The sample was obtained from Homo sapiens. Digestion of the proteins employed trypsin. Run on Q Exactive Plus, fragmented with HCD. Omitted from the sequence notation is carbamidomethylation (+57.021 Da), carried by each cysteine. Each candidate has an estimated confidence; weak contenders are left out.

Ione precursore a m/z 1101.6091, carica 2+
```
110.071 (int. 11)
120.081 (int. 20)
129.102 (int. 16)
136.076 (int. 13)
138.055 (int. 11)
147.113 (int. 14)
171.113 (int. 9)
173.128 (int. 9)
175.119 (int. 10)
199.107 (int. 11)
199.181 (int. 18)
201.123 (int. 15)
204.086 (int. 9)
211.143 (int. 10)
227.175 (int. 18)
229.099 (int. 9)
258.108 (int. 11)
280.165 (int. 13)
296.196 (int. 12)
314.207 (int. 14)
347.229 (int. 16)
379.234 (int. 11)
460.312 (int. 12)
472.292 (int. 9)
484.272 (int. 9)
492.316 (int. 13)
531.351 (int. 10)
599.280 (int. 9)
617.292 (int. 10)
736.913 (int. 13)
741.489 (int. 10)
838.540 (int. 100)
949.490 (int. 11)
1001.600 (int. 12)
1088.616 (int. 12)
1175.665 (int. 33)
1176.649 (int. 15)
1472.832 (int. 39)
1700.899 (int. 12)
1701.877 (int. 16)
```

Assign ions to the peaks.
129.102 is y(1)-H2O; 136.076 is imm. Y; 147.113 is y(1); 171.113 is internal PT-CO; 173.128 is internal LS-CO; 199.107 is internal PT; 199.181 is a(2); 201.123 is internal LS; 211.143 is internal PL; 227.175 is b(2); 229.099 is internal PM; 296.196 is b(3)-H2O; 314.207 is b(3); 347.229 is y(3); 379.234 is internal PPLA; 460.312 is y(4); 484.272 is b(5)-H2O; 492.316 is internal PPLAI; 531.351 is y(5); 736.913 is y(14)(2+); 741.489 is y(7); 838.540 is y(8); 1001.600 is y(9); 1175.665 is y(11); 1472.832 is y(14)

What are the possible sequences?
1. LLSTSPMPTVSSYPPLAISLK (confidence 0.99)

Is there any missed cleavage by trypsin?
The peptide contains none.

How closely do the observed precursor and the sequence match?
A theoretical m/z of 1101.6081 puts the error at +0.9 ppm.